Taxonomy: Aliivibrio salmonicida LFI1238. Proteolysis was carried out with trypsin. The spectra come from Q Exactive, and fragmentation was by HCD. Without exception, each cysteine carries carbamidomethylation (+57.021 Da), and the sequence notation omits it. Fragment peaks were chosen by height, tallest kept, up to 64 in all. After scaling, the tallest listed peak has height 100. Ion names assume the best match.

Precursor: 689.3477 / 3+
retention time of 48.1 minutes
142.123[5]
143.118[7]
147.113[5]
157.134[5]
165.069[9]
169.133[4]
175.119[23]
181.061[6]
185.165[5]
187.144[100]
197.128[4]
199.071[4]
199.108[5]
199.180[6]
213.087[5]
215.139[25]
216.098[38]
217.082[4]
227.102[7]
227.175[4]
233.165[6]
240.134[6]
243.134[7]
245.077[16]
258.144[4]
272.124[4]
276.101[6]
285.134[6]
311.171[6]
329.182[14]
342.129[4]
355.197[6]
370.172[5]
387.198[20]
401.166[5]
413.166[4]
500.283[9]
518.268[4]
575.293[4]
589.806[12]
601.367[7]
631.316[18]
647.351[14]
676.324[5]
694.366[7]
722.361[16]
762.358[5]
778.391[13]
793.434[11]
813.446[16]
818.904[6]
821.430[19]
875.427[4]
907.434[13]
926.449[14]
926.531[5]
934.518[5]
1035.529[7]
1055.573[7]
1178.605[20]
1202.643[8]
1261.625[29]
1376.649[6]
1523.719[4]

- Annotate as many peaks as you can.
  {"175.12": "y1", "187.14": "a2", "197.13": "b2-H2O", "199.11": "internal PE-CO", "213.09": "internal DP", "215.14": "b2", "216.10": "internal SQ", "227.10": "internal PE", "240.13": "internal EK-H2O", "258.14": "internal EK", "311.17": "internal ISQ-H2O", "329.18": "internal ISQ", "342.13": "internal DPE", "355.20": "internal PEK", "370.17": "y3-NH3", "387.20": "y3", "500.28": "y4", "518.27": "y8++", "631.32": "y10++", "647.35": "y5", "762.36": "y12++", "778.39": "y6", "818.90": "y13++", "907.43": "y7", "926.45": "y15++", "1035.53": "y8", "1261.63": "y10", "1376.65": "y11", "1523.72": "y12"}

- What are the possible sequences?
  1. TISQLFDPEKEMFLPDR	very high, 99%